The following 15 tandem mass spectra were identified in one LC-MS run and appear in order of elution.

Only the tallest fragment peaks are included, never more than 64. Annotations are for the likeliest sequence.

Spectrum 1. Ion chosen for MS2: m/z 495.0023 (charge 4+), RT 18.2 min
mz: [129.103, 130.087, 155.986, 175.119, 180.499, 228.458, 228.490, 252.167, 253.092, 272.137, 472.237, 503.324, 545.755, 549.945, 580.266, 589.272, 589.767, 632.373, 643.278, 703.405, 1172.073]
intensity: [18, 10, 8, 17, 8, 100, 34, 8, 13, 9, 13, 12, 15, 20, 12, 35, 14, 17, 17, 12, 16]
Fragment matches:
b12++	589.272
y1+	175.119
y5+	632.373
b11++	545.755
b2+	253.092
y6+	703.405
y4+	503.324
b12-H2O++	580.266
y4++	252.167
Leading candidate: HDQSGRGPPTGSPAESIKR
Estimated confidence: 0.90
Other contenders: none
Molecular formula: C81H133N29O29 | Precursor mass error: -1.2 ppm | Explained intensity: 35% | Taxon: Homo sapiens

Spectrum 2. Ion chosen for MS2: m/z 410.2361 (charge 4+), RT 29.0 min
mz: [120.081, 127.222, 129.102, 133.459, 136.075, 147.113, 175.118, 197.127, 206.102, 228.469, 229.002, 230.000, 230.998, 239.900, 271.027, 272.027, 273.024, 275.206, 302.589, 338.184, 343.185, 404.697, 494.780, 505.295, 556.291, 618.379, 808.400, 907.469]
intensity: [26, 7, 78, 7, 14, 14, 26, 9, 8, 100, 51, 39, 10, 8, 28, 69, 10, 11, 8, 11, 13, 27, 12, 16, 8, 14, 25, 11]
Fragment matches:
y1-H2O+	129.102
b7++	404.697
b2-H2O++	120.081
b7+	808.400
y4+	505.295
y1+	147.113
y5+	618.379
y2+	275.206
b8+	907.469
Leading candidate: KQHADVEVILTEKK
Estimated confidence: 0.90
Other contenders: none
Molecular formula: C72H124N20O23 | Precursor mass error: +0.3 ppm | Explained intensity: 34% | Taxon: Homo sapiens

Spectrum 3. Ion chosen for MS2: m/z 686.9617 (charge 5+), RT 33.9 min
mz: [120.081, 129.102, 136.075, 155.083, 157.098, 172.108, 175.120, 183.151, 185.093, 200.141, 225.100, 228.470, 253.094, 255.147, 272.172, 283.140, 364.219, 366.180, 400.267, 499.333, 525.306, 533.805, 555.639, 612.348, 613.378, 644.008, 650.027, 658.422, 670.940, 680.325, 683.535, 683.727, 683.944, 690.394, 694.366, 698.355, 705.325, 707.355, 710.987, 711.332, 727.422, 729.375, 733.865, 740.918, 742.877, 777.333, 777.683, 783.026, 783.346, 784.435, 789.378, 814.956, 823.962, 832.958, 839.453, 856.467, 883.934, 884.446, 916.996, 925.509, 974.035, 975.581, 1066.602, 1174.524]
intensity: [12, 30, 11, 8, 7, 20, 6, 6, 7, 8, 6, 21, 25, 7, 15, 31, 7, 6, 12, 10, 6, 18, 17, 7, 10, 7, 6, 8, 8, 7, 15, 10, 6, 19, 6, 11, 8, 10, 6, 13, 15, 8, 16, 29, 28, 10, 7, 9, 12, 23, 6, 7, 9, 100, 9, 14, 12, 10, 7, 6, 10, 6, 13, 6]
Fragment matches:
y17++	832.958
internal QPG	283.140
internal GV-CO	129.102
y15++	740.918
b16++	742.877
y16++	784.435
y14++	690.394
y17+++	555.639
b16-H2O++	733.865
y2+	272.172
b19++	883.934
b15-H2O++	698.355
b15++	707.355
y20++	974.035
y17-H2O++	823.962
b2+	200.141
internal PG	155.083
internal SP	185.093
y19-NH3++	916.996
internal GV	157.098
y2-NH3+	255.147
y6+	612.348
y1+	175.120
y19++	925.509
Leading candidate: AKSPGVRQPGSSSSSAPGQPSTGVARPTVSSGPVPR
Estimated confidence: 0.90
Other contenders: none
Molecular formula: C143H240N48O50 | Precursor mass error: +0.2 ppm | Explained intensity: 51% | Taxon: Homo sapiens

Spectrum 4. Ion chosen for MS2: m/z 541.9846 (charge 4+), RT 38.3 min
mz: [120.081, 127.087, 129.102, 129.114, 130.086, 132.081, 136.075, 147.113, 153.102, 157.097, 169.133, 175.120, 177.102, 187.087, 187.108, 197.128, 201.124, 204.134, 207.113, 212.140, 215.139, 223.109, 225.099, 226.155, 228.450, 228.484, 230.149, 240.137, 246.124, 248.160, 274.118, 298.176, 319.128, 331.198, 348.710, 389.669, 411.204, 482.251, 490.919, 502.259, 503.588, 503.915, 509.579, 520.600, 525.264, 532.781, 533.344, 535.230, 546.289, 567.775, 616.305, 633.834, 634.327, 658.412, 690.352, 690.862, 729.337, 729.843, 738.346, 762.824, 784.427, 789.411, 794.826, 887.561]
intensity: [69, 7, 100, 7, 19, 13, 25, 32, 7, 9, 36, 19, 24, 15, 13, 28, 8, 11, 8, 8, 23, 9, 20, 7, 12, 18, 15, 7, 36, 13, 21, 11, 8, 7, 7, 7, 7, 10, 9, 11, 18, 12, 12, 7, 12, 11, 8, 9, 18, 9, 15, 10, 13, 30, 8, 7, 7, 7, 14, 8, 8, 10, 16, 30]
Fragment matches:
y1-H2O+	129.102
F immonium	120.081
a2+	246.124
y1+	147.113
b2+	274.118
y1-NH3+	130.086
y15++	794.826
y2-NH3+	187.108
y2+	204.134
y5+	535.230
y15-CH4SO++	762.824
Leading candidate: SWVGFSGGQHHTVCM(+15.99)DSEGK
Estimated confidence: 0.90
Other contenders: none
Molecular formula: C91H133N27O31S2 | Precursor mass error: -0.4 ppm | Explained intensity: 33% | Taxon: Homo sapiens

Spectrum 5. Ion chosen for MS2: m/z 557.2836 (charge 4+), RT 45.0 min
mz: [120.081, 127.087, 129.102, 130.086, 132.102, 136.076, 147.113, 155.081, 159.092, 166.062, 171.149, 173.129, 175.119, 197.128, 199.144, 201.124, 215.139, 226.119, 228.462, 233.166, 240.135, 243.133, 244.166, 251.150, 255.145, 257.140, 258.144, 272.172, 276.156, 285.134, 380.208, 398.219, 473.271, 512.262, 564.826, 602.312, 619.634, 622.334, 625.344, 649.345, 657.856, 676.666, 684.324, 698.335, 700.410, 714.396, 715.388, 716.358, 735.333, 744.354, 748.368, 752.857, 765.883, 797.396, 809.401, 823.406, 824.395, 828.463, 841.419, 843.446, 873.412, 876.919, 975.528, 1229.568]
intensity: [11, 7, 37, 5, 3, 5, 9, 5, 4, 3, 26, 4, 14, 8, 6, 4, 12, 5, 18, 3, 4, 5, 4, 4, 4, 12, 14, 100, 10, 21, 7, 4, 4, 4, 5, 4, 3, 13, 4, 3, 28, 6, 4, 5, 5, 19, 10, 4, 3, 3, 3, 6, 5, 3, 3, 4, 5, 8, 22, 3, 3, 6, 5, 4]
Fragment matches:
y1-H2O+	129.102
a2+	171.149
y2-H2O+	258.144
F immonium	120.081
y2+	276.156
y1+	147.113
y17+++	676.666
y12++	752.857
b2+	199.144
y1-NH3+	130.086
y11++	684.324
y13++	809.401
y12-NH3++	744.354
y14++	873.412
Leading candidate: VVGPQQLHSETNERLFDEK
Estimated confidence: 0.90
Other contenders: none
Molecular formula: C96H152N28O33 | Precursor mass error: -1.1 ppm | Explained intensity: 25% | Taxon: Homo sapiens
Likely co-fragmented peptide: HFLNITDPR/2 at m/z 556.80, with y1+ 175.119, y2+ 272.172, b2+ 285.134, b3+ 398.219, b4+ 512.262, b5+ 625.344, y7+ 828.463, b7+ 841.419, y8+ 975.528

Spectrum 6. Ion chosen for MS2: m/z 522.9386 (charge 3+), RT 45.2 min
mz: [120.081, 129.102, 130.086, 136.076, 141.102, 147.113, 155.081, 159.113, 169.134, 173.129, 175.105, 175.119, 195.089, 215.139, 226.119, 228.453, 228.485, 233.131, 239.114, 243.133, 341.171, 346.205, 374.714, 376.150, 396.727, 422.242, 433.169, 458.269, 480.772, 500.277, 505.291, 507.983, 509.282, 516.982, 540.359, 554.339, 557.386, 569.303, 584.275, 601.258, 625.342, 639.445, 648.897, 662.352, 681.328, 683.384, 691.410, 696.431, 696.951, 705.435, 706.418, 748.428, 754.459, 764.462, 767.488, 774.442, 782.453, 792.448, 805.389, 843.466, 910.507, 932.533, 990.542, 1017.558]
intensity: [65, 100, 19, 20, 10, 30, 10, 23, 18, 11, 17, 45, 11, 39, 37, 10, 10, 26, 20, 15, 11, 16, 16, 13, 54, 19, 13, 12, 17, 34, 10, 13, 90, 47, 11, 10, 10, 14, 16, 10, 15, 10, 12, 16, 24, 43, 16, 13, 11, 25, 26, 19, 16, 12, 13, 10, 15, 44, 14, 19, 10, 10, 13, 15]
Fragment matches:
b11++	509.282
b8++	396.727
b8+	792.448
internal PAG	226.119
b11-H2O++	500.277
Y immonium	136.076
y2+	175.105
b10++	480.772
b7++	346.205
b11+	1017.558
internal GPYD	433.169
internal PYD	376.150
b6+	554.339
b8-H2O+	774.442
internal PAGPYD	601.258
Leading candidate: RLGGIGHTPAGPYDGV
Estimated confidence: 0.90
Other contenders: none
Molecular formula: C69H107N21O21 | Precursor mass error: -0.7 ppm | Explained intensity: 29% | Taxon: Homo sapiens

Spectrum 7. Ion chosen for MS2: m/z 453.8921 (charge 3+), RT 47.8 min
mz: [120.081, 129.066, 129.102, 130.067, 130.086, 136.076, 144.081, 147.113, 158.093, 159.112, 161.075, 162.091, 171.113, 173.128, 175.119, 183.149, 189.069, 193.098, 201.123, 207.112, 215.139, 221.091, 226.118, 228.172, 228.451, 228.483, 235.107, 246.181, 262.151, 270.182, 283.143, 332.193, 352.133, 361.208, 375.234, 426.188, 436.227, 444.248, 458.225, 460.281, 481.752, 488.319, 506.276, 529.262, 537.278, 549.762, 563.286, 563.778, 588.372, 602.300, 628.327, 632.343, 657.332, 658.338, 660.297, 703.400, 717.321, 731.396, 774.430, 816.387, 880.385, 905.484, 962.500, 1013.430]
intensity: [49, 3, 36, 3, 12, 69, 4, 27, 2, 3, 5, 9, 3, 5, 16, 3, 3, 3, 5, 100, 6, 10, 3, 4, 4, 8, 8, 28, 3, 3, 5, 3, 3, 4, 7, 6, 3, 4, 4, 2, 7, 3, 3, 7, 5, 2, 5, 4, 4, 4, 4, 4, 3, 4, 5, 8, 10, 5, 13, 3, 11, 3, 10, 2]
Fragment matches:
a2+	207.112
Y immonium	136.076
F immonium	120.081
y1-H2O+	129.102
y2+	246.181
y1+	147.113
y7+	774.430
y1-NH3+	130.086
y9+	962.500
internal YG	221.091
b2+	235.107
y6+	703.400
y9++	481.752
internal GM-CO	161.075
y10++	563.286
y5+	588.372
internal DKVD	458.225
y2-H2O+	228.172
y3+	361.208
internal YG-CO	193.098
internal GM	189.069
y8+	905.484
internal YGM	352.133
y4+	460.281
Leading candidate: SFYGMADKVDVK
Estimated confidence: 0.99
Other contenders: none
Molecular formula: C61H94N14O19S | Precursor mass error: +0.3 ppm | Explained intensity: 69% | Taxon: Homo sapiens

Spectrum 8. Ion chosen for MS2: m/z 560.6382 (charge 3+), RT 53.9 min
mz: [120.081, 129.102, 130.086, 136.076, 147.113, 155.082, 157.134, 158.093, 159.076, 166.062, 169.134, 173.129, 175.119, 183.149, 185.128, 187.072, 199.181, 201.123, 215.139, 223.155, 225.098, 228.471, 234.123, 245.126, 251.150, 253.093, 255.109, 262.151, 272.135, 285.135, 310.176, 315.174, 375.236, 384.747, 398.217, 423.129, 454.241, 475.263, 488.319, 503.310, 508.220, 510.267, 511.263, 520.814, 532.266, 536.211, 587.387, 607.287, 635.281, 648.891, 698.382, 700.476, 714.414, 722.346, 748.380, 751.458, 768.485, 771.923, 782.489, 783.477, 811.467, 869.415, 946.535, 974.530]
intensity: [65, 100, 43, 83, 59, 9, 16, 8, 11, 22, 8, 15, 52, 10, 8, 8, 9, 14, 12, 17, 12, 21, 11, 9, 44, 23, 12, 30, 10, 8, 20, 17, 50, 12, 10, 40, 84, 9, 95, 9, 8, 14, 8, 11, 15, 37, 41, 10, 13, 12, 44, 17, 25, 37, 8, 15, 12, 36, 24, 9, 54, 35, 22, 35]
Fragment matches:
y1+	175.119
y13++	771.923
y12++	714.414
b2+	253.093
y6-NH3+	751.458
y11++	648.891
a2+	225.098
y6+	768.485
y6++	384.747
y1-NH3+	158.093
Leading candidate: HDMNTLSLPLNIRR
Estimated confidence: 0.90
Other contenders: none
Molecular formula: C71H122N24O21S | Precursor mass error: -0.6 ppm | Explained intensity: 13% | Taxon: Homo sapiens

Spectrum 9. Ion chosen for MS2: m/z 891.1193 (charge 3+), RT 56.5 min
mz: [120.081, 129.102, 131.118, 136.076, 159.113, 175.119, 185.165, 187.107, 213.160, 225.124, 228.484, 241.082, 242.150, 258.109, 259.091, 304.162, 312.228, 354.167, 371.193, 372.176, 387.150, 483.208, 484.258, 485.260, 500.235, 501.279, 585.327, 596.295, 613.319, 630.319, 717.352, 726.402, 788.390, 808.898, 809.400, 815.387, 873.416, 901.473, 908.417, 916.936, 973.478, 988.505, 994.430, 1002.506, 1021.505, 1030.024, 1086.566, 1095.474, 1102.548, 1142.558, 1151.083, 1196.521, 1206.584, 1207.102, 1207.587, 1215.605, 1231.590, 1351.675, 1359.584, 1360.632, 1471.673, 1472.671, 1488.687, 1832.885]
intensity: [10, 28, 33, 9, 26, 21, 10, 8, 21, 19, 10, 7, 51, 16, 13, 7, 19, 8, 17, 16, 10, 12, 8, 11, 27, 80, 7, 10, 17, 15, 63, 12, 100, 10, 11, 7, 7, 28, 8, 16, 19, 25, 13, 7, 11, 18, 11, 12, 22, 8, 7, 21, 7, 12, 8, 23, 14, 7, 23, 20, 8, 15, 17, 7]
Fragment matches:
y7+	788.390
y4+	501.279
y6+	717.352
b2+	242.150
y8+	901.473
b4+	500.235
y9+	988.505
y21++	1215.605
y10+	1102.548
y1+	175.119
y12+	1360.632
y17++	973.478
b2-NH3+	225.124
y18++	1030.024
b5+	613.319
b3+	371.193
y13+	1488.687
internal EEI	372.176
y16++	916.936
internal QE	258.109
y5+	630.319
y11+	1231.590
internal EE	259.091
b4-NH3+	483.208
b6+	726.402
internal EEIL	485.260
y14++ 13C	809.400
y19++	1086.566
internal QEE	387.150
y14++	808.898
b5-NH3+	596.295
b3-NH3+	354.167
y16-NH3++	908.417
y13-NH3+	1471.673
internal EE-H2O	241.082
a5+	585.327
y20++	1151.083
y15++	873.416
Leading candidate: LQEEILLSEKQEENSLASEPQTR
Estimated confidence: 0.99
Other contenders: none
Molecular formula: C112H187N31O44 | Precursor mass error: +0.5 ppm | Explained intensity: 70% | Taxon: Homo sapiens

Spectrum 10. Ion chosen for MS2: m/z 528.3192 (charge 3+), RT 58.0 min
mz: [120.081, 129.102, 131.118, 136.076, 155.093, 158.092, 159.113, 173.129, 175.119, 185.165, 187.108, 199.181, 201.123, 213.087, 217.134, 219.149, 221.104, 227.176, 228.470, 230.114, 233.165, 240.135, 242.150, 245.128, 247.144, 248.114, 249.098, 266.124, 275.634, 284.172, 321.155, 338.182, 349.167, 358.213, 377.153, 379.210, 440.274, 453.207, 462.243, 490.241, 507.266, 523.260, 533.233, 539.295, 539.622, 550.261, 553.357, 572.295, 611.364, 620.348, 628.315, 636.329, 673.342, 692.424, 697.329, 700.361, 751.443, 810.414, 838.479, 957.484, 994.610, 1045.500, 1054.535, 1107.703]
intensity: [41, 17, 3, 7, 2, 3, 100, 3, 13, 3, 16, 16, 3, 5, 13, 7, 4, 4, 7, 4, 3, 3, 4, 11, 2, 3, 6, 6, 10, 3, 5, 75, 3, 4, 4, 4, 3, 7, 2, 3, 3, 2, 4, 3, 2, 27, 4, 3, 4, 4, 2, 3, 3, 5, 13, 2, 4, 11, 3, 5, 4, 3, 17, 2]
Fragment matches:
F immonium	120.081
y1+	175.119
a2+	219.149
y4+	553.357
y8+	994.610
y1-NH3+	158.092
y3+	440.274
y9+	1107.703
b2+	247.144
Leading candidate: VFTQLSQLILHKR
Estimated confidence: 0.90
Other contenders: none
Molecular formula: C73H123N21O18 | Precursor mass error: +0.2 ppm | Explained intensity: 14% | Taxon: Homo sapiens
Likely co-fragmented peptide: SVLLQHQLTHGNEKPFLFPDYR/5 at m/z 528.68, with b2+ 187.108, y2+ 338.182, y3+ 453.207, y4+ 550.261, y5+ 697.329, y6+ 810.414, y7+ 957.484, y8+ 1054.535

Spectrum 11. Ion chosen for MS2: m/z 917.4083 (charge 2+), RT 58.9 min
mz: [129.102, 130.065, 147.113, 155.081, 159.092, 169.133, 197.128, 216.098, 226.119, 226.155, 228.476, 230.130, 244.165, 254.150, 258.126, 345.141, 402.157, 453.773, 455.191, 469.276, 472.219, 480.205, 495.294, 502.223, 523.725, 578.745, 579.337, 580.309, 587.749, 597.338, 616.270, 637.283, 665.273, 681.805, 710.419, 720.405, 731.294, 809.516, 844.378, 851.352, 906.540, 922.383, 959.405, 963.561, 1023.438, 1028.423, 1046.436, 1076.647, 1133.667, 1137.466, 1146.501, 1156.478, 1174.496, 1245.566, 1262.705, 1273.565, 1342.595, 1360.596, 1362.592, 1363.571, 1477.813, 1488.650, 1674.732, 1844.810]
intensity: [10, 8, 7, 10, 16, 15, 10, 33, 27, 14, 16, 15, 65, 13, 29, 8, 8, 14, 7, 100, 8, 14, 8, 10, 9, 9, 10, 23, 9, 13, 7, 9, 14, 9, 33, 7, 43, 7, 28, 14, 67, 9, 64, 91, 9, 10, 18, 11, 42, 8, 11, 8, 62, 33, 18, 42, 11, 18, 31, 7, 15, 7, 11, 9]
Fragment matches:
y12+	1362.592
b2+	258.126
W immonium	159.092
a2+	230.130
y6+	665.273
y7+	851.352
y1-H2O+	129.102
y12++	681.805
y8+	922.383
y9+	1023.438
b4+	472.219
y1+	147.113
Leading candidate: WAVDPQNTAWSNDDSK
Estimated confidence: 0.90
Other contenders: none
Molecular formula: C79H112N22O29 | Precursor mass error: +3.0 ppm | Explained intensity: 13% | Taxon: Homo sapiens
Likely co-fragmented peptide: TREDNDLDSQVSQEGLGPVLQPQPK/3 at m/z 917.46, with y2+ 244.165, y4+ 469.276, b4+ 502.223, y5+ 597.338, b5+ 616.270, y6+ 710.419, b6+ 731.294, b7+ 844.378, y8+ 906.540, b8+ 959.405, y9+ 963.561, b9+ 1046.436, y10+ 1076.647, y11+ 1133.667, b10+ 1174.496, y12+ 1262.705, b11+ 1273.565, b12+ 1360.596, b13+ 1488.650

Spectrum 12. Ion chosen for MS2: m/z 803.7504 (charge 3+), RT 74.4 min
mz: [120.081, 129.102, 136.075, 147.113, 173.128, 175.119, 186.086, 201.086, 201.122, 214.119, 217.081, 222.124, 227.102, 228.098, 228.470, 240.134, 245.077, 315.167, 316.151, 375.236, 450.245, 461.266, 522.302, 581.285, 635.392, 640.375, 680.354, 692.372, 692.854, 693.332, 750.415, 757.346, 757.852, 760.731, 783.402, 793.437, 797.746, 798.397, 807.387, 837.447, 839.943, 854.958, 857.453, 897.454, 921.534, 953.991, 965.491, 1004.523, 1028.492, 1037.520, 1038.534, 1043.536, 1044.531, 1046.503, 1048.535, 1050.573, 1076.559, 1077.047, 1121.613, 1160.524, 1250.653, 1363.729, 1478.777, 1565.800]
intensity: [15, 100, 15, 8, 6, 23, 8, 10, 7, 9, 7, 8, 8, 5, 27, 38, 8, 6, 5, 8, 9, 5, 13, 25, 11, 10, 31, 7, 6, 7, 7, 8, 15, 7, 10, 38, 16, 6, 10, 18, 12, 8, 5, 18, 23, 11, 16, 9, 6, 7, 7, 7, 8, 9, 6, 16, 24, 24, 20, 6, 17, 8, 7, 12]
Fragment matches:
y6+	793.437
b2-H2O+	240.134
y5+	680.354
y4+	581.285
y19++	1076.559
y1+	175.119
y7+	921.534
y9+	1121.613
y15++	897.454
y10+	1250.653
precursor-H2O+++	797.746
y8+	1050.573
F immonium	120.081
y14++	839.943
y13+	1565.800
y16++	953.991
internal EA	201.086
y13++	783.402
y17++	1004.523
b10+	1046.503
y3+	450.245
y11+	1363.729
y20+++	760.731
internal LS	201.122
y12+	1478.777
internal LS-CO	173.128
b10-H2O+	1028.492
b3+	315.167
y7++	461.266
internal DLS	316.151
Leading candidate: EKGSTLDLSDLEAEKLVMFQR
Estimated confidence: 0.99
Other contenders: none
Molecular formula: C104H173N27O36S | Precursor mass error: +1.5 ppm | Explained intensity: 51% | Taxon: Homo sapiens
Likely co-fragmented peptide: KALVLDCHYPEDEVGQEDEAESDIFSIR/4 at m/z 802.63, with y3+ 375.236, y4+ 522.302, y6+ 750.415, y7+ 837.447, y9+ 1037.520, b9+ 1043.536

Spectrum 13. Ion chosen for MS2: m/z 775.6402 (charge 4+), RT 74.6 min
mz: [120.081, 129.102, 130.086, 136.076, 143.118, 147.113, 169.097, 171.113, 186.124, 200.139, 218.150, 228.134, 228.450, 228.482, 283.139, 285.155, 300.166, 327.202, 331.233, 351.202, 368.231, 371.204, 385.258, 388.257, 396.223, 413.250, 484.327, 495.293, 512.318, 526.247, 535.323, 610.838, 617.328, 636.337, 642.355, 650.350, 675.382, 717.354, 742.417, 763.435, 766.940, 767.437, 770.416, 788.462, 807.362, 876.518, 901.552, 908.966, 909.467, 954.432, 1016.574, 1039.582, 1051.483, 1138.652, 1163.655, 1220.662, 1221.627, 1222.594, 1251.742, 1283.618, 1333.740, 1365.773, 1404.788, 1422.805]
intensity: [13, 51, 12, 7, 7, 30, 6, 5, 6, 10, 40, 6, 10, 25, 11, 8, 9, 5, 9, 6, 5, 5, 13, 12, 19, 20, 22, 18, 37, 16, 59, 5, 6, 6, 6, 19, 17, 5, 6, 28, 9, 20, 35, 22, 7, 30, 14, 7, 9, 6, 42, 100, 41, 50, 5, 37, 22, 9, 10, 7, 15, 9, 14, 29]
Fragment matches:
y1-H2O+	129.102
y9+	1051.483
b7+	770.416
y1+	147.113
y9++	526.247
F immonium	120.081
y1-NH3+	130.086
y17++ 13C	909.467
y7+	807.362
a2+	143.118
b12+	1283.618
y17++	908.966
b6+	642.355
y8+	954.432
a7+	742.417
y3+	371.204
b14-H2O++	717.354
b2+	171.113
Leading candidate: GLDRVTQPTGEEPALSNLGLPFSSFDHSK
Estimated confidence: 0.90
Other contenders: none
Molecular formula: C136H211N37O46 | Precursor mass error: +0.3 ppm | Explained intensity: 23% | Taxon: Homo sapiens
Likely co-fragmented peptide: KGNLVYIIDFGLAK/2 at m/z 775.95, with b2+ 186.124, y2+ 218.150, b3+ 300.166, y3+ 331.233, y4+ 388.257, b4+ 413.250, b5+ 512.318, y5+ 535.323, y6+ 650.350, b6+ 675.382, y7+ 763.435, b7+ 788.462, y8+ 876.518, b8+ 901.552, b9+ 1016.574, y9+ 1039.582, y10+ 1138.652, b11+ 1220.662, y11+ 1251.742, y12+ 1365.773, b13+ 1404.788, y13+ 1422.805

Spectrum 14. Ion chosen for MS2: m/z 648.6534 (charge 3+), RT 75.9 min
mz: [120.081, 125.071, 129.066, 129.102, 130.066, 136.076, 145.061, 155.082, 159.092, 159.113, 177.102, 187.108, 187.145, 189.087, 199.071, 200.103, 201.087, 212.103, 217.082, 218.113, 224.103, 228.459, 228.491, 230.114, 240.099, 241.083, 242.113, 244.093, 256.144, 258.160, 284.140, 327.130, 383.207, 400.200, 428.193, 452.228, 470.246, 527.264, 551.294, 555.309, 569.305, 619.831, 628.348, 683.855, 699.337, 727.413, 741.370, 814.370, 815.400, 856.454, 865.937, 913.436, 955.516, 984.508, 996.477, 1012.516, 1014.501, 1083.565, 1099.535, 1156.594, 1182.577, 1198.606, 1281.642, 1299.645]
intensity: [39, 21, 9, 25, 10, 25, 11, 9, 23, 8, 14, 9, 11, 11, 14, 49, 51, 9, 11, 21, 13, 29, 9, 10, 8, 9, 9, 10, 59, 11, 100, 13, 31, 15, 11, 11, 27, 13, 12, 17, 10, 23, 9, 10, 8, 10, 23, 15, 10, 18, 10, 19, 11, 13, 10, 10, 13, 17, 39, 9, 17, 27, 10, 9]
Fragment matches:
y2-NH3+	201.087
y2-H2O+	200.103
W immonium	159.092
y2+	218.113
b10+	1083.565
a4+	400.200
b3-H2O+	224.103
b5+	527.264
b2+	145.061
b4+	428.193
b3+	242.113
Leading candidate: GSPWVSVVDRVAEQDTQA
Estimated confidence: 0.90
Other contenders: none
Molecular formula: C83H130N24O30 | Precursor mass error: -0.1 ppm | Explained intensity: 20% | Taxon: Homo sapiens

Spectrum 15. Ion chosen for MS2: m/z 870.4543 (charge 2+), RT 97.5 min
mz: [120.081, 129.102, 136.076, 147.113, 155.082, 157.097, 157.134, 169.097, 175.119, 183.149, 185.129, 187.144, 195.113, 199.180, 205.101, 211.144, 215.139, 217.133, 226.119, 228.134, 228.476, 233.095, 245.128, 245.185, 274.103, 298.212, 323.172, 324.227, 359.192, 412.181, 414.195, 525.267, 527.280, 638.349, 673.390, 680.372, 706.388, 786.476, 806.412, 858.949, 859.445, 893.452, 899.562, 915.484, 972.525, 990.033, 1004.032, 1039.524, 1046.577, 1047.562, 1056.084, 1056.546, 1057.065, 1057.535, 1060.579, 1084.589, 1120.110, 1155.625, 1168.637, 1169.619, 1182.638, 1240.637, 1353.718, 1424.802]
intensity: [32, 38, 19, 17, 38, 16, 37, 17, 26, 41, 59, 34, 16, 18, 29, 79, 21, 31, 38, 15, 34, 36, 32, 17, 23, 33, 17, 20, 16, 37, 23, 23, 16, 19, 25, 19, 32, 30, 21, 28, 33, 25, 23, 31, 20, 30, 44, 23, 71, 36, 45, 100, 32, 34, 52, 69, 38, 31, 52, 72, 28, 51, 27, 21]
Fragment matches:
y12+	1240.637
y13+	1353.718
y1+	175.119
y9+	893.452
b3+	274.103
y8+	806.412
Y immonium	136.076
Leading candidate: TDGILALYSGLSASLCR
Estimated confidence: 0.90
Other contenders: none
Molecular formula: C75H126N20O25S | Precursor mass error: +1.0 ppm | Explained intensity: 9% | Taxon: Homo sapiens

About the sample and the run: Species of origin: Homo sapiens. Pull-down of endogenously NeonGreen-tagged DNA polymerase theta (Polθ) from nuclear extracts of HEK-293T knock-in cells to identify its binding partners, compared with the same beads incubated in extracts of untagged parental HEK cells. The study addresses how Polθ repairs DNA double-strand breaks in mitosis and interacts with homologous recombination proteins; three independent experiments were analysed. Experimental condition: strain: HEK-293T; material: nuclear extract; extract: mNeonGreen-Trap immunoprecipitation. Cleavage enzyme: trypsin. Mass spectrometer: Orbitrap Exploris 480. Fragmentation method: HCD.